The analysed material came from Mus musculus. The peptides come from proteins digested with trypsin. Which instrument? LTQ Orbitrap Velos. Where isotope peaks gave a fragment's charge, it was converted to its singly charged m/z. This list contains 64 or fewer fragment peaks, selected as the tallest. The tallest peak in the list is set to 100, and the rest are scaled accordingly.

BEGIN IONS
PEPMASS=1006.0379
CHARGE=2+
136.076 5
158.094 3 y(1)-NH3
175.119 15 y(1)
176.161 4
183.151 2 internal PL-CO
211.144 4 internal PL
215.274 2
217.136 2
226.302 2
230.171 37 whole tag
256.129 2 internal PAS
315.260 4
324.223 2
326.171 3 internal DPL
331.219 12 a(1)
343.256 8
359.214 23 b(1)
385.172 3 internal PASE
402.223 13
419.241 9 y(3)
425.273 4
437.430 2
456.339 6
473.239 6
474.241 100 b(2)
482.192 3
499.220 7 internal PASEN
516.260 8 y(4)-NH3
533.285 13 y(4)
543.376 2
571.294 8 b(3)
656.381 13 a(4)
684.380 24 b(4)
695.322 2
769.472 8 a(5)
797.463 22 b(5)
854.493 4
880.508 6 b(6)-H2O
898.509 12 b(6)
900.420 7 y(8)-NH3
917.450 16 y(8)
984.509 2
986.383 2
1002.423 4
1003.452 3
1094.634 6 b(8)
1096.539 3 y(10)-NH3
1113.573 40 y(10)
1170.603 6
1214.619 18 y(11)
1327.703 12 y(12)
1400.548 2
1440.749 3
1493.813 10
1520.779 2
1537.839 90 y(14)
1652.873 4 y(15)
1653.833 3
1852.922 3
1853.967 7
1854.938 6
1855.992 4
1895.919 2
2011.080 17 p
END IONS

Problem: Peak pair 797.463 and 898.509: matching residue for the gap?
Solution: It works out to 101.046, which fits threonine (T) (residue mass 101.048).

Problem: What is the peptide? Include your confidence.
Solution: (+229.16)-EDPLLTPVPASENPFR
P(correct): 99%
Could also be: none close

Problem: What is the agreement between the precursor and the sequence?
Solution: Using the theoretical m/z of 1006.0385, one obtains an error of -0.6 ppm.

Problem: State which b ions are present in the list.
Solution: b1, b2, b3, b4, b5, b6 and b8.

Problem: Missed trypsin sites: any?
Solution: Count: 0.